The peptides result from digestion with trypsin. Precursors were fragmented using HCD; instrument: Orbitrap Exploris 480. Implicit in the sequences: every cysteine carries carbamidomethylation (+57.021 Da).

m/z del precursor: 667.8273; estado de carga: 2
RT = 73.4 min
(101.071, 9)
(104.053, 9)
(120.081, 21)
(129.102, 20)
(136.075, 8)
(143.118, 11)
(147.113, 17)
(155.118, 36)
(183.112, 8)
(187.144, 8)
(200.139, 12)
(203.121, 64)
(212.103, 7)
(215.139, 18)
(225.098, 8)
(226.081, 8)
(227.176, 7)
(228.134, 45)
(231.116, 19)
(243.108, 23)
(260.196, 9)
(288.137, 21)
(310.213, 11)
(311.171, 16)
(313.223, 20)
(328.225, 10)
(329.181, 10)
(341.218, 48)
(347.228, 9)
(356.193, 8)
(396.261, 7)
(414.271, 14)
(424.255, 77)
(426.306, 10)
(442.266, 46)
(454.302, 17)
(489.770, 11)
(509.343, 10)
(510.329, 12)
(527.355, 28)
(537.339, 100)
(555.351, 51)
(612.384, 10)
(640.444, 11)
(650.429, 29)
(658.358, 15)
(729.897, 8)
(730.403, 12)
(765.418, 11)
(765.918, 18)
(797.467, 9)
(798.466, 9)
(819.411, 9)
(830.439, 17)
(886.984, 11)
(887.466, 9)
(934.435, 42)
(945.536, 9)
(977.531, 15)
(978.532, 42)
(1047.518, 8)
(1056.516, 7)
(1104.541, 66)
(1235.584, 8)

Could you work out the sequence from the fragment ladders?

From precursor m/z 667.8273 and charge 2+, the neutral mass comes to 1333.640 Da.

y ladder as read from the C-terminus, with water plus a proton (19.018) as the base:
y1 147.113: +128.095 = K
y2 260.196: +113.083 = L/I
y3 347.228: +87.032 = S
y? 819.411: +472.183 = an unread stretch
y? 934.435: +115.024 = D
y? 1047.518: +113.083 = L/I
y? 1104.541: +57.023 = G
y? 1235.584: +131.043 = M
Step from the last y ion to MH+: 99.06 = V

b series, read from the N-terminus, starting from a proton (1.007):
b2 231.116: +230.109 = a gap that may be E + T, or M + V (this step gives no order)
b3 288.137: +57.021 = G

So far the sequence reads VMGLD[472.183 Da]SLK, with masses in place of the unread parts. Mass does not tell L from I, so L stands for either.

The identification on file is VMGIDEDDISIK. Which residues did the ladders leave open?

472.183 = EDDI (calculated 472.181)
Peptide mass: 1333.644 Da (calculated).

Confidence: near certain, 99%
Annotation: 147.113 y1 | 260.196 y2 | 347.228 y3 | 819.411 y7 | 934.435 y8 | 1047.518 y9 | 1104.541 y10 | 1235.584 y11 | 231.116 b2 | 288.137 b3 | 129.102 y1-H2O | 203.121 a2 | 104.053 immonium M